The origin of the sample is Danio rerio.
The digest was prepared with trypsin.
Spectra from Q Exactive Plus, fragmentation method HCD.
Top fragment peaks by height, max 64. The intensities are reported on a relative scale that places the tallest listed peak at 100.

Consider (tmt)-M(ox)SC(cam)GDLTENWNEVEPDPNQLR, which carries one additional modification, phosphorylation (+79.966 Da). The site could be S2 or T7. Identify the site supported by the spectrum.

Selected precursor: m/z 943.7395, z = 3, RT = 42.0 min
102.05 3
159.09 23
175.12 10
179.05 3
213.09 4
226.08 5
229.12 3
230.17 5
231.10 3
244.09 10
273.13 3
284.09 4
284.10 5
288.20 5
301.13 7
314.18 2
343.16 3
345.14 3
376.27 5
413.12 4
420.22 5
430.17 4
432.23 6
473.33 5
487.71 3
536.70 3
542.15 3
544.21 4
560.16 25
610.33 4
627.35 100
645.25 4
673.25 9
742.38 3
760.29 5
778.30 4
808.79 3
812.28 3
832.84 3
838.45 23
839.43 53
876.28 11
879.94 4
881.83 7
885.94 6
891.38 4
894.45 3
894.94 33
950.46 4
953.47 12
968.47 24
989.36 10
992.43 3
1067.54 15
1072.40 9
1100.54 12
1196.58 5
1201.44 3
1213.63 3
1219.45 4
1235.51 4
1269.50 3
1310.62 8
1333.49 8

The site of modification is S2; the peptide is (tmt)-M(ox)S(ph)C(cam)GDLTENWNEVEPDPNQLR. Compatible with b(5) at 876.28 and b(6) at 989.36: S2. Not compatible: T7.

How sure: 99%
What each peak is: 102.05 imm E | 159.09 imm W | 175.12 y(1) | 213.09 int(PD) | 226.08 int(EN-H2O) | 229.12 int(DL) | 230.17 cleaved tag | 231.10 int(TE) | 244.09 int(EN) | 273.13 int(NW-CO) | 288.20 y(2) | 301.13 int(NW) | 314.18 y(5) 2+ | 343.16 int(NEV) | 345.14 int(TEN) | 420.22 y(7) 2+ | 430.17 int(ENW) | 544.21 int(ENWN) | 610.33 y(5)-NH3 | 627.35 y(5) | 742.38 y(6) | 778.30 b(5)-H3PO4 | 812.28 b(5)-CH4SO | 839.43 y(7) | 876.28 b(5) | 891.38 b(6)-H3PO4 | 950.46 y(8)-H2O | 968.47 y(8) | 989.36 b(6) | 992.43 b(7)-H3PO4 | 1067.54 y(9) | 1072.40 b(7)-H2O | 1196.58 y(10) | 1201.44 b(8)-H2O | 1219.45 b(8) | 1235.51 b(9)-H3PO4 | 1269.50 b(9)-CH4SO | 1310.62 y(11) | 1333.49 b(9)